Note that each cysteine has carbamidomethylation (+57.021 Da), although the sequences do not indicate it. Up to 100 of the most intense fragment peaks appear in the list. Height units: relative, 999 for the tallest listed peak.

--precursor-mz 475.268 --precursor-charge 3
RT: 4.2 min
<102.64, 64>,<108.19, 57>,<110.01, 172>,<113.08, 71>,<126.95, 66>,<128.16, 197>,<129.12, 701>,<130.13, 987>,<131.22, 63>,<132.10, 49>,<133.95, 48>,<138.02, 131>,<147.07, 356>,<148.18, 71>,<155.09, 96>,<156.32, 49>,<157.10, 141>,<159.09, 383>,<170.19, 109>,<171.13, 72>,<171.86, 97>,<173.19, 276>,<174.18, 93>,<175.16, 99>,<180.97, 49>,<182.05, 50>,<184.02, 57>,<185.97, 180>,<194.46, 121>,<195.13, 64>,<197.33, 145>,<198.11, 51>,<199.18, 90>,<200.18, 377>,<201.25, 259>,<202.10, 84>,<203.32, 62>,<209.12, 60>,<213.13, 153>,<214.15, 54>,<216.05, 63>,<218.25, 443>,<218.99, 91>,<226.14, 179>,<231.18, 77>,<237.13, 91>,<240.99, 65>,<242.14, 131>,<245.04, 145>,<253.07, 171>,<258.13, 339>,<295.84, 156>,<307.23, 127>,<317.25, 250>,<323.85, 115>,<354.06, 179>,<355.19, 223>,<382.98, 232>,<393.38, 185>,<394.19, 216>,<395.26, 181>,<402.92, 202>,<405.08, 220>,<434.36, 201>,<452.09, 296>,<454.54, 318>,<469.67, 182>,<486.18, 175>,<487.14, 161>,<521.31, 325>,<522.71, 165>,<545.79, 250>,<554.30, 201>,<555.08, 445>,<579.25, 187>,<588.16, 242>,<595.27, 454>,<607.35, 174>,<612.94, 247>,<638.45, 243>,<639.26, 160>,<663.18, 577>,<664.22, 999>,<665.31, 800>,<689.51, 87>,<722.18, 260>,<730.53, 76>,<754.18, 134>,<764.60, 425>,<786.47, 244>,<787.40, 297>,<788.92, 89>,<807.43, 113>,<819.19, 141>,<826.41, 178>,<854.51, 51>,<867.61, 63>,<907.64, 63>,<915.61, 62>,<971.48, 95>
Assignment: VTDHGKPTLSAVAK
ID confidence: 99%
Calculated mass: 1422.7831 Da
Peak annotations: y1 at 147.07 | y2 at 218.25 | y3 at 317.25 | y7 at 689.51 | y8 at 786.47 | y8(2+) at 394.19 | y10 at 971.48 | y11(2+) at 555.08 | y13(2+) at 663.18 | b6 at 638.45 | b11(2+) at 554.30 | y1-H2O at 129.12 | y2-H2O at 200.18 | a2 at 173.19 | precursor-H2O(3+) at 469.67 | immonium H at 110.01

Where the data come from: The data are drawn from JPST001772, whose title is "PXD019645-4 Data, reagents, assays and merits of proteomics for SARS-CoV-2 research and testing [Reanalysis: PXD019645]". Enzyme used for proteolysis: trypsin. The instrument used was Orbitrap Fusion Lumos. Fragment tolerance: 0.5 m/z.